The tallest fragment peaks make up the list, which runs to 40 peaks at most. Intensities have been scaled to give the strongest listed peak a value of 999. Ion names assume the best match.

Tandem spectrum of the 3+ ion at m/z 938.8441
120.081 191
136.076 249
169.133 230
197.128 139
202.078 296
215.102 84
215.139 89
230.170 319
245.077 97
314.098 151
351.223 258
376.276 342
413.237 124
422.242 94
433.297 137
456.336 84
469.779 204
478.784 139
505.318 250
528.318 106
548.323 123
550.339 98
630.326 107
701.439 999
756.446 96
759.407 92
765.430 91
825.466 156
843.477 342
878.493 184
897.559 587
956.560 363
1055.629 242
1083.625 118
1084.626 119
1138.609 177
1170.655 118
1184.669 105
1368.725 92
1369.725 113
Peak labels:
* 376.276 = y1
* 505.318 = y2
* 701.439 = y4
* 351.223 = y4^2
* 897.559 = y6
* 1083.625 = y8
* 1184.669 = y9
* 456.336 = b2
* 756.446 = b5
* 843.477 = b6
* 956.560 = b7
* 1055.629 = b8
* 1170.655 = b9
* 825.466 = b6-H2O
* 1368.725 = b11-H2O
* 169.133 = int(PV-CO)
* 197.128 = int(PV)
* 215.102 = int(VD)
* 215.139 = int(IT)
* 245.077 = int(DE)
* 230.170 = intact tag
* 1084.626 = y8 isotope
* 1369.725 = b11-H2O isotope
Shortlist: {"[+229.1629]-IIEGNSIVDESMITGEPVPVEK[+229.1629]": "almost certain, 99%"}
PTMs: a TMT 6/10/11-plex tag on the N-terminus and a TMT 6/10/11-plex tag on K22 | Elemental formula: C118[13C]8H210N26[15N]2O41S | Calculated monoisotopic mass: 2813.5138 Da | From protein: Cadmium-translocating P-type ATPase (cadA, A0A411DTI4) | Measured neutral mass: 2813.510 Da | Residues the ladder does not order: I1-I2, E3-N5, E10-I13, G15-E16, P17-V18, P19-V20

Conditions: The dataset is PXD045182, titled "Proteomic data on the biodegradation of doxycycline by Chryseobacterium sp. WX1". In terms of species, the sample is from Chryseobacterium sp. P567. Conditions of this sample: strain: WX1; material: cells; time: 24 h; medium: doxycycline degradation medium. The proteins underwent trypsin digestion. Acquisition details: instrument Orbitrap Exploris 480, fragmentation HCD.